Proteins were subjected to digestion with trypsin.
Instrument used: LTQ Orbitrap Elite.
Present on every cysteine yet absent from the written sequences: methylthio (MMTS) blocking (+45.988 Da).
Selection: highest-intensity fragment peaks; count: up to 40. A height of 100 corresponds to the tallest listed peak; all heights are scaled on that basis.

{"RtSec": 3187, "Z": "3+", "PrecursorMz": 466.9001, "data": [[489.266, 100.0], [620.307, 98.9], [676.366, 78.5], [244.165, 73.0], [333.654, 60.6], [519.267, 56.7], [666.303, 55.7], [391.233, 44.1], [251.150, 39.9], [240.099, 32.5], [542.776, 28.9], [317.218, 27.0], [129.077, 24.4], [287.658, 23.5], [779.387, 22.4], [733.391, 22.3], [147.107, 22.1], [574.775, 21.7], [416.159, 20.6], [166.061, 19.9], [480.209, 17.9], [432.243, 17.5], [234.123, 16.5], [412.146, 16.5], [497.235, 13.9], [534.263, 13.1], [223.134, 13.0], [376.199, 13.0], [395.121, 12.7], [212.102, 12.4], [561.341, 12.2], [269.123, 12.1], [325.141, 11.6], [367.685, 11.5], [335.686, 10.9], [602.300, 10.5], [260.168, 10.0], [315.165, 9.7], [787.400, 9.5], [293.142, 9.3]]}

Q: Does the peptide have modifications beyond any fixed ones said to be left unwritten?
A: Yes. Modification(s): oxidation on M6 and deamidation on N10.

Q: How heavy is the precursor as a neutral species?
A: 1397.678 Da. Working: subtract the proton mass 1.00728 from the m/z, then multiply by 3.

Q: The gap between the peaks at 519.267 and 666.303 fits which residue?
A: The gap comes to 147.036. The residue that fits is methionine (M) with oxidation, residue mass 147.035.

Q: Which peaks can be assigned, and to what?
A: 317.218 is y3 +GLK, 432.243 is y4 +N[Deamidated], 489.266 is y5 +G, 620.307 is y6 +M, 733.391 is y7 +L, 574.775 is y11(2+), 251.150 is b2 +IH, 519.267 is b5 +PGN, 666.303 is b6 +M[Oxidation], 333.654 is b6(2+), 779.387 is b7 +L, 542.776 is y11-CH4SO(2+), 602.300 is b6-CH4SO, 325.141 is b6-NH3(2+), 269.123 is int(PGN), 416.159 is int(PGNM[Oxidation])

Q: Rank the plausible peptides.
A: IHPGNM[Oxidation]LMGN[Deamidated]GLK (probable, 95%) / IHP[Oxidation]GNMLMGN[Deamidated]GLK (outside chance, 5%)
Same sequence; the site is what is uncertain.